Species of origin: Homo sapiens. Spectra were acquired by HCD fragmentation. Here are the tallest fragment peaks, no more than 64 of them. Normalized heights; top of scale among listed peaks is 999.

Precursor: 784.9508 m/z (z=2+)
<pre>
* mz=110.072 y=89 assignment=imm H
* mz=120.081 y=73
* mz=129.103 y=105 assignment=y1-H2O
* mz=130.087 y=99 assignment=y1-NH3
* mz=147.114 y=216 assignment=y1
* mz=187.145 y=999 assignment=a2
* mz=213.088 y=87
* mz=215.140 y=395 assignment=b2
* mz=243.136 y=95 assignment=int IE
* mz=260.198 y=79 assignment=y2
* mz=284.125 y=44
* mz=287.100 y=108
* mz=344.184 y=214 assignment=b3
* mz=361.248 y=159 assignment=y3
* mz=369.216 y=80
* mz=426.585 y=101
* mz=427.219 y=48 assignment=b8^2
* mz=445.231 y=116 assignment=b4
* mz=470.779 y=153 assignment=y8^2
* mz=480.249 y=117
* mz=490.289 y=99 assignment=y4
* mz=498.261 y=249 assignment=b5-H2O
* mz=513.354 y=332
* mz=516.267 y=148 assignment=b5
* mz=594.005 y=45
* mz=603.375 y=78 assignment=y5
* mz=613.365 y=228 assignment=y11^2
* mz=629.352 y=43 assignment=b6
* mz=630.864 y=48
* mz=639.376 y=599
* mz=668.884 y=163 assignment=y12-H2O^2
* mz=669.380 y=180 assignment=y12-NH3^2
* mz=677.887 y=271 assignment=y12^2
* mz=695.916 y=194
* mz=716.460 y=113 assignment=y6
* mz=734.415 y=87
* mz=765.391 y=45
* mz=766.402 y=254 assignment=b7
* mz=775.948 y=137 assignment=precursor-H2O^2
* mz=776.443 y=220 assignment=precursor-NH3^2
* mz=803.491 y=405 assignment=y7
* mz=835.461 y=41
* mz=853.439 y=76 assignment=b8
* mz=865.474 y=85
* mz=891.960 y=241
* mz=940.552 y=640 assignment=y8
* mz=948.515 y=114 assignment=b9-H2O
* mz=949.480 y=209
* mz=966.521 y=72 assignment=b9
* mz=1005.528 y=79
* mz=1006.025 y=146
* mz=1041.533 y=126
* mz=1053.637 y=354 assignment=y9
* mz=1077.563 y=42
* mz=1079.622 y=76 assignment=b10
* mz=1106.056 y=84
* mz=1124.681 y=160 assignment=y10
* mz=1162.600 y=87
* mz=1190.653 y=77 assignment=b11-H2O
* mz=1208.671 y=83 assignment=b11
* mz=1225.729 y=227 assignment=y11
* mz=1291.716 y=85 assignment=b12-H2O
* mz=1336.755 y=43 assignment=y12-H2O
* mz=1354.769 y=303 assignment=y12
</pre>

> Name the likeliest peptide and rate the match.
TIETAIHSLIETLK
Assignment confidence: secure, 99%

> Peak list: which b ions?
b2, b3, b4, b5, b6, b7, b8, b9, b10 and b11.

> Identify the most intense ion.
That's a2 at m/z 187.145, in other words the first 2 residues (TI), charge 1+, minus CO.

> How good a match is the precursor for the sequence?
theoretical_mz=784.9483; error=+3.1 ppm.

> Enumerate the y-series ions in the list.
y1, y2, y3, y4, y5, y6, y7, y8, y9, y10, y11 and y12.